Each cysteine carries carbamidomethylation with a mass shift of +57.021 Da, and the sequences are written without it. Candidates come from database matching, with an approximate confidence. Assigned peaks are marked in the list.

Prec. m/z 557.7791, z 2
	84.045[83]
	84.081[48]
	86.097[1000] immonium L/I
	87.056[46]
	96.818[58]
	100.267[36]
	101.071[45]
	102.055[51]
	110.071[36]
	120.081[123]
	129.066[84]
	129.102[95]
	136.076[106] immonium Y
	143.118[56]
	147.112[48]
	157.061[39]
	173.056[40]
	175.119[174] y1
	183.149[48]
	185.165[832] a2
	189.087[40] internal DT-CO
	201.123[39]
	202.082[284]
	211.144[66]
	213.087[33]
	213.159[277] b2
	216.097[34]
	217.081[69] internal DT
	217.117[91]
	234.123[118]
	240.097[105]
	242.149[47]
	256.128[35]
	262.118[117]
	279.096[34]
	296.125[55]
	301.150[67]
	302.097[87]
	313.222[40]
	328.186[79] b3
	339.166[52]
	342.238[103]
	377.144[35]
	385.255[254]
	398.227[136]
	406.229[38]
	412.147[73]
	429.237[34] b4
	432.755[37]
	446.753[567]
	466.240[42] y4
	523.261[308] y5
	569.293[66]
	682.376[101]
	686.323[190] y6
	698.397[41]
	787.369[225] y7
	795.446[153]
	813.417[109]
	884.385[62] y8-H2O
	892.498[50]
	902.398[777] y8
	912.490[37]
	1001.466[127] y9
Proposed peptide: IVDTYGGYAR
Confidence in the match: 99%
Modified residues: none
Precursor mass error: -1.6 ppm
Share of listed intensity explained: 52%
Cleavages seen: 7 of 9
Measured neutral mass: 1113.544 Da
Residues the ladder does not order: G7-A9

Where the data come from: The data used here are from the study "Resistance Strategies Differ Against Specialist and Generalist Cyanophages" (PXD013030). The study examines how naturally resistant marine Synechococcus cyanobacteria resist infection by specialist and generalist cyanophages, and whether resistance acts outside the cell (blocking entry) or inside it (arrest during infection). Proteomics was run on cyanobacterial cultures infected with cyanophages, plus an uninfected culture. Protease: trypsin. Instrument: Q Exactive; fragmentation: HCD.